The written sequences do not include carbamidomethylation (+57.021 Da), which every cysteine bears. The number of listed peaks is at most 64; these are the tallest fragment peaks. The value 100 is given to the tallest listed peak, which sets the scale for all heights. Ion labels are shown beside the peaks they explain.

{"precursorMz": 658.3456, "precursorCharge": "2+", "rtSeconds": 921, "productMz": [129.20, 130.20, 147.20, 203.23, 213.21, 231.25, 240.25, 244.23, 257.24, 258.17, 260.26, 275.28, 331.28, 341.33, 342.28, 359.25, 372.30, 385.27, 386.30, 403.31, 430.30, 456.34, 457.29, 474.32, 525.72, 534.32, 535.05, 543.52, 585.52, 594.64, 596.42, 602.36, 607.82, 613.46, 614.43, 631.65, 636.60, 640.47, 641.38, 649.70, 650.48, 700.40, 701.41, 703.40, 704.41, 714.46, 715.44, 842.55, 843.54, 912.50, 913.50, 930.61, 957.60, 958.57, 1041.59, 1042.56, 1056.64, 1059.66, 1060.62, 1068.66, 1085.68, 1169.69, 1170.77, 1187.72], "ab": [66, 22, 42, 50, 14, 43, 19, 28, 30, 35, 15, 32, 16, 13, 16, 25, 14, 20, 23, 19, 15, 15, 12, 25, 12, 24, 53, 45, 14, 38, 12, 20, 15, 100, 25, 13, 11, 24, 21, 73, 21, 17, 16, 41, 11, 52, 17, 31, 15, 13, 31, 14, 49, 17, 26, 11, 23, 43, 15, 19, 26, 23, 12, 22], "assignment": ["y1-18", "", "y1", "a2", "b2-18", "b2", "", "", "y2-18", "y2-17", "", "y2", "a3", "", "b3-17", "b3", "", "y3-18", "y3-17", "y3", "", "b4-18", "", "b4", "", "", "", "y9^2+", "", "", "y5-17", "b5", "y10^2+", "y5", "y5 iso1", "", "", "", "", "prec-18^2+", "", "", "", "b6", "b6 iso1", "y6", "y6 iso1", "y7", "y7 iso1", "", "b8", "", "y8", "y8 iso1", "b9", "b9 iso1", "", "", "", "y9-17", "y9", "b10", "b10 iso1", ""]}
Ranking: {"TEQDKTPLQQK": "99%"}
Calculated monoisotopic mass: 1314.6779 Da
Organism: Homo sapiens
Order taken from the database: P7-L8

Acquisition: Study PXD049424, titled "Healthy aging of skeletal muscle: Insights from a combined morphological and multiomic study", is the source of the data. The sample comes from Homo sapiens. Recorded for this sample: material: skeletal muscle biopsy; clinical group: healthy (no neuromuscular disorder); extract: whole tissue protein lysate, tryptic digest. Digestion was done with trypsin. These are HCD spectra acquired on Orbitrap Fusion Lumos. Fragment masses are of low resolution, good to about 0.5 m/z.